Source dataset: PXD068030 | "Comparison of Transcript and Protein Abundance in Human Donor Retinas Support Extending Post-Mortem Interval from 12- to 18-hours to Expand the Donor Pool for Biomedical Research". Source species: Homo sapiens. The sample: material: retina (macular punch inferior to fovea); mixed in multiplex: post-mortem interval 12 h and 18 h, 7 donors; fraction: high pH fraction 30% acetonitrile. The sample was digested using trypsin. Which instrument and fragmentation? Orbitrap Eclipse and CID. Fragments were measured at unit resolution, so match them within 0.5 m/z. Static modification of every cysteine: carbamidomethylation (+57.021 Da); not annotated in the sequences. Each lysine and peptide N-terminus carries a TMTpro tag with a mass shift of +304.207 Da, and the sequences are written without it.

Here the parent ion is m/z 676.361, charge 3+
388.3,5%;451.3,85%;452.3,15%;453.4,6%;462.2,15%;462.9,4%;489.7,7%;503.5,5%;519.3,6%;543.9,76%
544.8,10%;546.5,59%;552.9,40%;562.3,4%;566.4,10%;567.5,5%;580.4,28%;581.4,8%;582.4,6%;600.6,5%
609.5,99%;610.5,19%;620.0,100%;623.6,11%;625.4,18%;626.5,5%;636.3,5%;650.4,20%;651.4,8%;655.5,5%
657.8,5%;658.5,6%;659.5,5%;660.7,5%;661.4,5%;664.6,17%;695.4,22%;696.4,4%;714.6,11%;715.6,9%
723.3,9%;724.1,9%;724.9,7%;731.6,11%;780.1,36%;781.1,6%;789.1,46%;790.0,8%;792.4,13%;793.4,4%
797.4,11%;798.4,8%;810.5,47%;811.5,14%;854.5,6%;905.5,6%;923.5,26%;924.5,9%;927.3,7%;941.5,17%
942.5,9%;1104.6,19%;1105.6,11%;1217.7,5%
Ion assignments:
| m/z | ion |
|---|---|
| 451.3 | y1+ |
| 580.4 | y2+ |
| 695.4 | y3+ |
| 810.5 | y4+ |
| 923.5 | y5+ |
| 543.9 | y6++ |
| 519.3 | b2+ |
| 650.4 | b3+ |
| 797.4 | b4+ |
| 854.5 | b5+ |
| 941.5 | b6+ |
| 1104.6 | b7+ |
| 552.9 | b7++ |
| 1217.7 | b8+ |
| 609.5 | b8++ |
| 789.1 | b11++ |
| 562.3 | y2-H2O+ |
| 792.4 | y4-H2O+ |
| 905.5 | y5-H2O+ |
| 780.1 | b11-H2O++ |
| 462.2 | b6-H2O++ or y5++ |
| 452.3 | y1+ isotope |
| 581.4 | y2+ isotope |
| 651.4 | b3+ isotope |
| 696.4 | y3+ isotope |
| 924.5 | y5+ isotope |
| 942.5 | b6+ isotope |
| 1105.6 | b7+ isotope |
Proposed sequence: TLMFGSYLDDEK (prob. 99%)
Modifications: only the fixed ones
Chemical formula: C79[13C]14H145N15[15N]4O28S
Calculated mass: 2026.0578 Da
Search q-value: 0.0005
Protein: Alpha-1-acid glycoprotein 2 (ORM2, P19652)
Location: 127-138
Precursor neutral mass: 2026.061 Da
Residues the ladder does not order: T1-L2